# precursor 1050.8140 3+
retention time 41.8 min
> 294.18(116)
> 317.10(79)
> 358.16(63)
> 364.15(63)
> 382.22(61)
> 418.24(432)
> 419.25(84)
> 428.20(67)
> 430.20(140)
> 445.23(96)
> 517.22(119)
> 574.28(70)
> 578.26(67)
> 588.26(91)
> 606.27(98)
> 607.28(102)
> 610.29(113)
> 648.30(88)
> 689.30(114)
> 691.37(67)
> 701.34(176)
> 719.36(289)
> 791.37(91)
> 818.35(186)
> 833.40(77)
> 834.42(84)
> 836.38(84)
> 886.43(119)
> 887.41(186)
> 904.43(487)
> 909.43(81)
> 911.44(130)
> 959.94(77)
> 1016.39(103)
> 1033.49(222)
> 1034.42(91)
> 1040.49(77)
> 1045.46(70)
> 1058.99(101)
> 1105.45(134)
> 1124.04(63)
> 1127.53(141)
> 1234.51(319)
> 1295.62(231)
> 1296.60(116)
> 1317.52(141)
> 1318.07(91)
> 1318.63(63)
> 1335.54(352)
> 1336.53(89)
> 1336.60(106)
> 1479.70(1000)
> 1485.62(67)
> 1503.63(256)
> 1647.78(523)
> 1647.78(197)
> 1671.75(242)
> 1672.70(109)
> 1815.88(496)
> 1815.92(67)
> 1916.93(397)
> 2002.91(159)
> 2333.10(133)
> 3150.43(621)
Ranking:
1. DSNLSTAESEAETPAPAPSPASETTVNSDFK, probability 0.99
Formula: C131H204N34O56
Monoisotopic mass: 3149.4160 Da
Bonds covered: 17 of 30
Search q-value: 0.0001
Observed mass: 3149.420 Da
Peak identities: {"y2 +FK": 294.18, "y5 +NSD": 610.29, "y8 +TTV": 911.44, "y9 +E": 1040.49, "y10 +S": 1127.53, "y12 +PA": 1295.62, "y12++": 648.30, "y14 +PS": 1479.70, "y16 +PA": 1647.78, "y18 +PA": 1815.88, "y19 +T": 1916.93, "y21++ +AE": 1058.99, "y23 +SE": 2333.10, "b3 +DSN": 317.10, "b4 +L": 430.20, "b5 +S": 517.22, "b7 +TA": 689.30, "b8 +E": 818.35, "b10 +SE": 1034.42, "b11 +A": 1105.45, "b12 +E": 1234.51, "b13 +T": 1335.54, "b15 +PA": 1503.63, "b17 +PA": 1671.75, "b13-H2O": 1317.52, "b15-H2O": 1485.62, "precursor": 3150.43}

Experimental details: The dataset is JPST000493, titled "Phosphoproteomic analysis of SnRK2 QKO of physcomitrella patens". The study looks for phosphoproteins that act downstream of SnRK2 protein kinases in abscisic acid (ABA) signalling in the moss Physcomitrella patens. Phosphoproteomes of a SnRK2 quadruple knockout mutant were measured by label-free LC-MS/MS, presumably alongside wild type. Phosphopeptide analysis by LC-MS/MS on a TripleTOF 5600; identification with Mascot and label-free quantification with Skyline. Experimental condition: organism: Physcomitrella patens. Peptides were produced with trypsin as the protease. Measured on TripleTOF 5600.